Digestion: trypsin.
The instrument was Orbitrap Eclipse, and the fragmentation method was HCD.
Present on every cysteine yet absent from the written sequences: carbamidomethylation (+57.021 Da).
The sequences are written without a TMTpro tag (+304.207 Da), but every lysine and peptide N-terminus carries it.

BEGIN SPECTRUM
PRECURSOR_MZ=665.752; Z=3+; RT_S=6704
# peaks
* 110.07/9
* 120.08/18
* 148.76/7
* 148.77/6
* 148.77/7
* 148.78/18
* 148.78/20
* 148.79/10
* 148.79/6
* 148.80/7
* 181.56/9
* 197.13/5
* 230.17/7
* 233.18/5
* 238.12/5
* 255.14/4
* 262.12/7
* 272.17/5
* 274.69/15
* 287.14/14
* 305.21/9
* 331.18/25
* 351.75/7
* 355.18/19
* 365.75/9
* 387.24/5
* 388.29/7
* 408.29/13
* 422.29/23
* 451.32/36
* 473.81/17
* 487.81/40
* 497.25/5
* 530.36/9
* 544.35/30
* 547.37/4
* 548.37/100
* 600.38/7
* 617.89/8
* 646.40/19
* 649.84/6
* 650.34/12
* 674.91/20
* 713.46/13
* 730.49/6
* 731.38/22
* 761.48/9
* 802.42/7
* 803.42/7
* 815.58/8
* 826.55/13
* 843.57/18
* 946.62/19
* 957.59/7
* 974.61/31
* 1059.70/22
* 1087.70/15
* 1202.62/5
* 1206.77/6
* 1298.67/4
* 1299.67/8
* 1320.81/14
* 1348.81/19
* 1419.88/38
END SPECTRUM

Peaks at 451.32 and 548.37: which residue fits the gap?
The distance between the peaks is 97.05, which fits the residue mass of proline (P), 97.05.

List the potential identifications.
RGVLLMLFGGVPK [high, 99%]

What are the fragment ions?
120.08 [imm(F)]; 197.13 [int VP]; 262.12 [int FGG]; 274.69 [y2++]; 305.21 [intact tag]; 365.75 [b4++]; 422.29 [b5++]; 451.32 [y1]; 487.81 [b6++]; 544.35 [b7++]; 548.37 [y2]; 600.38 [b3-NH3]; 617.89 [b8++]; 646.40 [b9++]; 674.91 [b10++]; 713.46 [b4-NH3]; 730.49 [b4]; 761.48 [y5]; 815.58 [a5]; 826.55 [b5-NH3]; 843.57 [b5]; 946.62 [a6]; 957.59 [b6-NH3]; 974.61 [b6]; 1059.70 [a7]; 1087.70 [b7]; 1320.81 [a10]; 1348.81 [b10]

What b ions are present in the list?
b4, b5, b6, b7, b8, b9 and b10.

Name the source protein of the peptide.
DNA replication licensing factor MCM6 (MCM6, Q14566), residues 366 to 378.

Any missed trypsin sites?
1, after R1.

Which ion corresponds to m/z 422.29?
m/z 422.29 is identified as b5++, representing the first 5 residues (RGVLL), charge 2+.